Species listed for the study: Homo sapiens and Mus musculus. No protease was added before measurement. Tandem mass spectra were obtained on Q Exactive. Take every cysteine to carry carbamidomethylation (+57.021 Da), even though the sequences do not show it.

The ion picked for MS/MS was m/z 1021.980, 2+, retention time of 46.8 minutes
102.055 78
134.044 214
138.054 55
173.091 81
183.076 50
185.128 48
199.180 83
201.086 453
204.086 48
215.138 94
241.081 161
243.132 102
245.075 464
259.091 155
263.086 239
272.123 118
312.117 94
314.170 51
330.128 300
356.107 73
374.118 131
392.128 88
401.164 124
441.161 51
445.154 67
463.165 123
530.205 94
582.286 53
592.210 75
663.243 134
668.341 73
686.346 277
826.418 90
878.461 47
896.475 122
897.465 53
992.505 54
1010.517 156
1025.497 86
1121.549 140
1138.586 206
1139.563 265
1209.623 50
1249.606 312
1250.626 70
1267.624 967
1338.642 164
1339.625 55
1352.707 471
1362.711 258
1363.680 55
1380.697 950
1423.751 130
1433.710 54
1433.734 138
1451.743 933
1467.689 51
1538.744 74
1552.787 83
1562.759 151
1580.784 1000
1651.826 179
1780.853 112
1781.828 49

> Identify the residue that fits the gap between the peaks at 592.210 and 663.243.
Taking the difference yields 71.033, in agreement with alanine (A), residue mass 71.037.

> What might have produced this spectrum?
ELSAERPLNEQIAEAEED
ID confidence: very strong

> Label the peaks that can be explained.
a1 = 102.055 | y1 = 134.044 | internal-AE-CO = 173.091 | internal-AE-H2O = 183.076 | internal-IA = 185.128 | internal-AE = 201.086 | a2 = 215.138 | internal-EE-H2O = 241.081 | b2 = 243.132 | y2-H2O = 245.075 | internal-EE = 259.091 | y2 = 263.086 | internal-AEA = 272.123 | internal-EAE-H2O = 312.117 | internal-IAE = 314.170 | internal-EAE = 330.128 | y3-H2O = 374.118 | y3 = 392.128 | internal-AEAE = 401.164 | y4-H2O = 445.154 | y4 = 463.165 | internal-PLNEQ = 582.286 | y5 = 592.210 | y6 = 663.243 | b6-H2O = 668.341 | b6 = 686.346 | b15^2+ = 826.418 | b8-H2O = 878.461 | b8 = 896.475 | b9-H2O = 992.505 | b9 = 1010.517 | b10-H2O = 1121.549 | b10 = 1139.563 | b11-H2O = 1249.606 | b11 = 1267.624 | a12 = 1352.707 | b12-H2O = 1362.711 | b12-NH3 = 1363.680 | b12 = 1380.697 | a13 = 1423.751 | b13-H2O = 1433.734 | b13 = 1451.743 | a14 = 1552.787 | b14-H2O = 1562.759 | b14 = 1580.784 | b15 = 1651.826 | b16 = 1780.853

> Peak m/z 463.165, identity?
The signal at m/z 463.165 is annotated y4: the last 4 residues (AEED), charge 1+.

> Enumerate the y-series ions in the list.
y1, y2, y3, y4, y5 and y6.

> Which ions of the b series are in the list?
b2, b6, b8, b9, b10, b11, b12, b13, b14, b15 and b16.

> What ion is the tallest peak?
m/z 1580.784 corresponds to b14, i.e. the first 14 residues (ELSAERPLNEQIAE), charge 1+.